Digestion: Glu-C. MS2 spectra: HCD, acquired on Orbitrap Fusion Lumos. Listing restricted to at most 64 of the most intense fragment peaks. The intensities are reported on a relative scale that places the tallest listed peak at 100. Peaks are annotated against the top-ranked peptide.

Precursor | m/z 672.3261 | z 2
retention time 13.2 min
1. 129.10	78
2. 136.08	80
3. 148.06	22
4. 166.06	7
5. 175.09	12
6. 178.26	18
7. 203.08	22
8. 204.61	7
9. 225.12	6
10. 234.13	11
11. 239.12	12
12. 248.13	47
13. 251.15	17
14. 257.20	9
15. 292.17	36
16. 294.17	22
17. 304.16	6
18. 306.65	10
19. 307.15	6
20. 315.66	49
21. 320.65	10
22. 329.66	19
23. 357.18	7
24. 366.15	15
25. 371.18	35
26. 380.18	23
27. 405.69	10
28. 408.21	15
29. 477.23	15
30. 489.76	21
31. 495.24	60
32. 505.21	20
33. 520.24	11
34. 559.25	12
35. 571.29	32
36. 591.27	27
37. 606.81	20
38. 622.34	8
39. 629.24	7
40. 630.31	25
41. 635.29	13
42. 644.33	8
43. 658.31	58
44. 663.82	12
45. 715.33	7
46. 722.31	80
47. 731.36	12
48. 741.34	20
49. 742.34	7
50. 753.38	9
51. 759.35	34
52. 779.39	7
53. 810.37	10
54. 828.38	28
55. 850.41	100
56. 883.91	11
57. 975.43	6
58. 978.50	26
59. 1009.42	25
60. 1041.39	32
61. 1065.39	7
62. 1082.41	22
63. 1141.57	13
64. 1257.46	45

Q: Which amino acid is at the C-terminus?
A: Glutamate, E.

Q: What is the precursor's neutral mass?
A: 1342.638 Da, where the mass equals 2 times (m/z − 1.00728).

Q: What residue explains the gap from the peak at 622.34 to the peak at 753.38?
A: The spacing of 131.04 matches methionine (M), whose residue mass is 131.04.

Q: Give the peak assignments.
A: 148.06 y1, 304.16 y2, 520.24 y4, 591.27 y5, 722.31 y6, 850.41 y7, 978.50 y8, 489.76 y8^2, 1141.57 y9, 571.29 y9^2, 606.81 y10^2, 203.08 b2, 366.15 b3, 622.34 b5, 753.38 b6, 175.09 a2, 663.82 precursor-NH3^2, 136.08 imm. Y

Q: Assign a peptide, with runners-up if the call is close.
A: MAYKKMASERE (prob. 99%)

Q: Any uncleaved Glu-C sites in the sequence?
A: Cleavage was missed after E9, for a total of 1.

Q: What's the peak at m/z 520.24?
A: Ion y4 is the peak at m/z 520.24: the last 4 residues (SERE), charge 1+.